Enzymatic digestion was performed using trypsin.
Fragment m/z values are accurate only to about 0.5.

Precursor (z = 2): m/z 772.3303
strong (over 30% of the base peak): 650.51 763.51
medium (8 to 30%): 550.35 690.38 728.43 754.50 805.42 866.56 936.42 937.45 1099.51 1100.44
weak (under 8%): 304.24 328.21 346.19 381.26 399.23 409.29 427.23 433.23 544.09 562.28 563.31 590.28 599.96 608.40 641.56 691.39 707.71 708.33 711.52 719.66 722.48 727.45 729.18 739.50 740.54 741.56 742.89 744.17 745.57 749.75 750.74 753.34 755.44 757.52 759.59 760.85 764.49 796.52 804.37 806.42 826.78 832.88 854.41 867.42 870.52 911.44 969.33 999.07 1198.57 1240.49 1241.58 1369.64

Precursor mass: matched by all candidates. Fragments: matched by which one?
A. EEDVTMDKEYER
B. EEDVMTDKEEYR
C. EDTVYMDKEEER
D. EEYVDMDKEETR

Answer: C

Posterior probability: 99%
Peak labels:
mz,ion
304.24,y2
433.23,y3
562.28,y4
690.38,y5
805.42,y6
936.42,y7
1099.51,y8
550.35,y8(2+)
599.96,y9(2+)
650.51,y10(2+)
346.19,b3
608.40,b5
854.41,b7
1240.49,b10
1369.64,b11
328.21,b3-H2O
427.23,b4-H2O
590.28,b5-H2O
763.51,p-H2O(2+)
563.31,y4 M+1
691.39,y5 M+1
806.42,y6 M+1
937.45,y7 M+1
1100.44,y8 M+1
1241.58,b10 M+1